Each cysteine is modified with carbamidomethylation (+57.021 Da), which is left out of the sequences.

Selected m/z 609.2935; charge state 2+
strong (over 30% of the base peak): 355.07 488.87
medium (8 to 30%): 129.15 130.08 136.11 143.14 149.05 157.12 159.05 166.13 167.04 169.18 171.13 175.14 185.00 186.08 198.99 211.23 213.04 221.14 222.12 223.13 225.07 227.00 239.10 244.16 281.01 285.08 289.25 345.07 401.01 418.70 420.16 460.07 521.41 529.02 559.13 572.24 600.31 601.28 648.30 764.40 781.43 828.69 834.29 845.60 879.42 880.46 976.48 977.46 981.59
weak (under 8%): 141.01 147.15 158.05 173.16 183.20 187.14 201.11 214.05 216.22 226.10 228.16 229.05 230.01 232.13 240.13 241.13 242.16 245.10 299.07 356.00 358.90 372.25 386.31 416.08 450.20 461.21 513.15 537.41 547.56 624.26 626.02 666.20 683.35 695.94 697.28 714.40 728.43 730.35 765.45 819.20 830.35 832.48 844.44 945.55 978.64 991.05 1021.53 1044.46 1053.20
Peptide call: AGLPDGWTSADK - 99%
Elemental formula: C53H80N14O19 | Calculated mass: 1216.5724 Da | Precursor error: +0.0 ppm | Organism: Mycolicibacterium smegmatis | Precursor neutral mass: 1216.572 Da | Stretches of unproven order: A1-G2, G6-W7, S9-D11
Identified fragments: 129.15 b2; 130.08 y1-NH3; 147.15 y1; 159.05 immonium W; 242.16 b3; 244.16 y2-H2O; 420.16 y4; 488.87 y9^2+; 521.41 y5; 600.31 parent-H2O^2+; 697.28 b7; 764.40 y7; 765.45 y7 isotope; 879.42 y8; 976.48 y9; 977.46 y9 isotope

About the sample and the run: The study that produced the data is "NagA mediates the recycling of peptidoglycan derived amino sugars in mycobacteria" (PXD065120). The sample material stems from Mycolicibacterium smegmatis. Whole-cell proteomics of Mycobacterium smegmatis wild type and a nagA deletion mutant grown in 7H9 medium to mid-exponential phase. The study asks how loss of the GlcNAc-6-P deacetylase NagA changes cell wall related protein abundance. Experimental condition: material: whole cells; medium: Middlebrook 7H9; time: mid-exponential phase (OD600 0.8); genotype: wild type. Digestion enzyme: trypsin. The mass spectrometer used for acquisition was Orbitrap Fusion. Fragments were measured at unit resolution, so match them within 0.5 m/z.